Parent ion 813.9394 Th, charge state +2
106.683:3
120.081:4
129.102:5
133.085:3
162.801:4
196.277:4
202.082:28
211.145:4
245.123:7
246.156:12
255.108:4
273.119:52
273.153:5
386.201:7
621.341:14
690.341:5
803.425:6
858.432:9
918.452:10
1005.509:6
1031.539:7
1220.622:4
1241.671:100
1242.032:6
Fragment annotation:
ion	m/z
y2 +AR	246.16
y6	690.34
y7 +L	803.43
y8 +D	918.45
y9 +L	1031.54
y11 +PL	1241.67
y11++	621.34
b2 +NS	202.08
b3 +A	273.12
b4 +I	386.20
b3-H2O	255.11
a3	245.12
int(IP)	211.15
Best hit: NSAIPLLDLTEVDAR
Probability correct: 0.99
Modified residues: none; Elemental formula: C70H119N19O25; Calculated mass: 1625.8625 Da; Bond coverage: 8 of 14; Protein match: 2,3,4,5-tetrahydropyridine-2,6-dicarboxylate N-acetyltransferase (dapD, A0A4P9CD25); Measured neutral mass: 1625.864 Da; Order not fixed by the main ion series: N1-S2, P5-L6, T10-D13, A14-R15

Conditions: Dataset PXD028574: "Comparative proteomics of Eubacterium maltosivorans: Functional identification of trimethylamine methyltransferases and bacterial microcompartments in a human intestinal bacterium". Organism of origin: Eubacterium maltosivorans. Cell pellets were sonicated, reduced (DTT), denatured (urea), alkylated (acrylamide), cleaned up by PAC on speedbeads, trypsin-digested overnight; peptides analysed by nanoLC-MS/MS on an Orbitrap Exploris 480. The sample: material: cells; medium: basal medium with 2.5 g/L peptone and 2.5 g/L yeast extract; time: late exponential phase. Digested with trypsin. Instrument = Orbitrap Exploris 480; fragmentation = HCD.